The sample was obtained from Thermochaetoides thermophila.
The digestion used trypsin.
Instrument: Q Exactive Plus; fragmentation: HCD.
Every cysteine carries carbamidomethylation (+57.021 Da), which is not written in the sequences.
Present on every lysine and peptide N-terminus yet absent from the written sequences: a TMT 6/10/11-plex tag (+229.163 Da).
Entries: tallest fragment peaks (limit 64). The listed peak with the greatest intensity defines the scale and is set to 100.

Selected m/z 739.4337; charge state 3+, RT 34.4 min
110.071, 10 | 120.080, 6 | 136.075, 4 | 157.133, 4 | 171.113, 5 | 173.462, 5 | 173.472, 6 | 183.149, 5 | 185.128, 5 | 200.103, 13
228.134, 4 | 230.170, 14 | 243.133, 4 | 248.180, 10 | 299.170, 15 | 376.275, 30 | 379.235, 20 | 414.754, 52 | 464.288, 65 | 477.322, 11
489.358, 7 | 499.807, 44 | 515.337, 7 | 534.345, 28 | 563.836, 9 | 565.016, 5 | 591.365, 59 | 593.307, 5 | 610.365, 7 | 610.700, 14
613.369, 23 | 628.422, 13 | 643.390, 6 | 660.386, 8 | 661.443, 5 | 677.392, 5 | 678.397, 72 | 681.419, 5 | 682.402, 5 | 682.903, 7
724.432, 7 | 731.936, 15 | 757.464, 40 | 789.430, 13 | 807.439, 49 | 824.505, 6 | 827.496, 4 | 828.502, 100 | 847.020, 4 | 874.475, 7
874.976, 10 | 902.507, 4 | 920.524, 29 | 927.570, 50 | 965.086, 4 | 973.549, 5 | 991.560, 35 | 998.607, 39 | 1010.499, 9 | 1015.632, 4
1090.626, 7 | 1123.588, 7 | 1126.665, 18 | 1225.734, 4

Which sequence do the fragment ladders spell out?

Neutral mass 2215.279 Da (precursor m/z 739.4337, 3+).

The y series is read from the C-terminus and starts from water plus a proton (19.018):
y1 376.275: +357.257 = K(+229.16)
y2 477.322: +101.047 = T
y3 534.345: +57.023 = G
y4 591.365: +57.020 = G
y5 678.397: +87.032 = S
y6 807.439: +129.042 = E
y7 920.524: +113.085 = L/I
y8 991.560: +71.036 = A
y9 1090.626: +99.066 = V
Subtracting the last y ion from MH+: 1125.66 = an unread stretch

b series read N-terminus first; origin at a proton (1.007):
b 515.337: +514.330 = a gap that may be V + W, after taking off the terminal +229.16 (this step gives no order)
b 628.422: +113.085 = L/I
b 757.464: +129.042 = E
b 828.502: +71.038 = A
b 927.570: +99.068 = V
b 998.607: +71.037 = A
b 1126.665: +128.058 = Q
b 1225.734: +99.069 = V

That gives <gap 514.330>LEAVAQVALESGGTK; these steps do not settle the rest. Each L may be isoleucine.

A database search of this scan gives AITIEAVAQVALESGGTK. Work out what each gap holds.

- (tmt)-AIT: calculated 514.332, observed 514.330
Calculated mass 2215.283 Da; observed 2215.279 Da.

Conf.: 99%
Matched peaks:
376.275: y1 +K
477.322: y2 +T
534.345: y3 +G
591.365: y4 +G
678.397: y5 +S
807.439: y6 +E
920.524: y7 +L
991.560: y8 +A
1090.626: y9 +V
515.337: b3 +AIT
628.422: b4 +I
757.464: b5 +E
828.502: b6 +A
927.570: b7 +V
998.607: b8 +A
1126.665: b9 +Q
1225.734: b10 +V
660.386: y5-H2O
789.430: y6-H2O
902.507: y7-H2O
973.549: y8-H2O
157.133: internal AL-CO
171.113: internal AV
185.128: internal AL
200.103: internal AQ
228.134: internal QV
243.133: internal IE
299.170: internal VAQ
230.170: tag ion